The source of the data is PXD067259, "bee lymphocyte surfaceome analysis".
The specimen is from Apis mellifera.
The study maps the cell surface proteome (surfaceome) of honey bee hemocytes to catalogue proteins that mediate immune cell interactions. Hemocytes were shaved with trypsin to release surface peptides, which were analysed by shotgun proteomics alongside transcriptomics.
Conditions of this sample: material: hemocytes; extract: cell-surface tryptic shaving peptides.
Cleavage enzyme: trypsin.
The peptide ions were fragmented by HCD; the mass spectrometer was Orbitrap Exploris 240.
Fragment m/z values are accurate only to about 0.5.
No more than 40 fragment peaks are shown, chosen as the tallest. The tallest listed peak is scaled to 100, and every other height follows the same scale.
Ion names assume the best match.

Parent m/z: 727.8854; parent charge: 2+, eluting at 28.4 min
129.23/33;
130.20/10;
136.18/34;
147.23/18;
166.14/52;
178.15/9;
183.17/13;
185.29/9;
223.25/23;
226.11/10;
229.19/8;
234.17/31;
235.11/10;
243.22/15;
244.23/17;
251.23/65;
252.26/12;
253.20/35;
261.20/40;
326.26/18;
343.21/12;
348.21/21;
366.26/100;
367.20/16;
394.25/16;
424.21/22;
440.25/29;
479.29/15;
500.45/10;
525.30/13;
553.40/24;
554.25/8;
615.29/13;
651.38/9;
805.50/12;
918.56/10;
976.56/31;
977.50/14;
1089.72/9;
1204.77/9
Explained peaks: y1 (147.23); y2 (261.20); y3 (424.21); y5 (651.38); y7^2 (440.25); y8 (976.56); y9 (1089.72); y10 (1204.77); b2 (251.23); b3 (366.26); b4 (479.29); b8 (918.56); y1-H2O (129.23); y2-H2O (243.22); y2-NH3 (244.23); b3-H2O (348.21); a2 (223.25); imm(Y) (136.18); b3 iso1 (367.20); y8 iso1 (977.50)
Suggested sequence: IHDLPIDNIYNK
Match confidence: high, 99%
Theoretical neutral mass: 1453.7565 Da | Precursor error: -0.2 ppm | Intensity explained: 62% | Backbone bonds with an ion: 9 of 11 | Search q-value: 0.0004 | Measured neutral mass: 1453.756 Da